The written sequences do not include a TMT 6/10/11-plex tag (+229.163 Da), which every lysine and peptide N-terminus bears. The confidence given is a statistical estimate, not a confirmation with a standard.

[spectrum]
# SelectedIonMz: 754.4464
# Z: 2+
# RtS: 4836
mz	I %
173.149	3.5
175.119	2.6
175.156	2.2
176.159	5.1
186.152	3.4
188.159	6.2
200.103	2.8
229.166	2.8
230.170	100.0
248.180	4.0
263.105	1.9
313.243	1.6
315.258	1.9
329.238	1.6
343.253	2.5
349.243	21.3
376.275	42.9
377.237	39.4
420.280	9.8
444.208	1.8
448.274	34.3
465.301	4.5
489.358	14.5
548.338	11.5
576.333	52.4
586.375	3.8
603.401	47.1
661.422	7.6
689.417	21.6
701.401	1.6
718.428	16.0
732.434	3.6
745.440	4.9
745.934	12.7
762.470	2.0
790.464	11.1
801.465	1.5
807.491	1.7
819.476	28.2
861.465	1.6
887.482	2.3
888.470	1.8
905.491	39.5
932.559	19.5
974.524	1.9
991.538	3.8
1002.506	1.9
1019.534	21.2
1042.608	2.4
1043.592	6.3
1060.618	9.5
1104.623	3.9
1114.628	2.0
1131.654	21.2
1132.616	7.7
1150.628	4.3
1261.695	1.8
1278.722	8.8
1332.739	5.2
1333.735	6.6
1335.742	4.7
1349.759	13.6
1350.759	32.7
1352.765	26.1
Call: FAQLTDNLK
Conf.: high
Mods: only the fixed ones | Molecular formula: C63[13C]8H116N14[15N]2O19 | Mass error: -1.9 ppm | Intensity explained: 80% | Bond coverage: 8 of 8 | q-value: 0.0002 | From protein: RH23112p (JhI-26, Q8IGH1) | Taxon: Drosophila melanogaster | Neutral mass: 1506.878 Da
Ion assignments: 376.275 [y1]; 489.358 [y2]; 603.401 [y3]; 718.428 [y4]; 819.476 [y5]; 932.559 [y6]; 1060.618 [y7]; 1131.654 [y8]; 377.237 [b1]; 448.274 [b2]; 576.333 [b3]; 689.417 [b4]; 790.464 [b5]; 905.491 [b6]; 1019.534 [b7]; 1132.616 [b8]; 586.375 [y3-NH3]; 701.401 [y4-NH3]; 801.465 [y5-H2O]; 1042.608 [y7-H2O]; 1043.592 [y7-NH3]; 887.482 [b6-H2O]; 888.470 [b6-NH3]; 1002.506 [b7-NH3]; 349.243 [a1]; 420.280 [a2]; 548.338 [a3]; 661.422 [a4]; 762.470 [a5]; 991.538 [a7]; 1104.623 [a8]; 745.440 [parent-H2O^2]; 745.934 [parent-NH3^2]; 200.103 [int(AQ)]; 444.208 [int(LTDN)]; 230.170 [cleaved tag]

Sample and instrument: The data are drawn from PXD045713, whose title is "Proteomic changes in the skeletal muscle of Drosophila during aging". This sample is of Drosophila melanogaster origin. The study asks how the skeletal muscle proteome of Drosophila changes with age, as part of work on the ubiquitin-conjugating enzyme UBE2D/eff in proteostasis. Thoraces from young (1-week) and old (8-week) male w1118 flies (5 biological replicates each) were TMT-labelled, pooled and fractionated, so every run holds all samples. Sample conditions: run type: fraction series; strain: w1118; material: thorax (skeletal muscle), male; mixed conditions: age 1 week and 8 weeks; fraction: 5. The proteins underwent trypsin digestion. The instrument was Orbitrap Fusion, and the fragmentation method was HCD.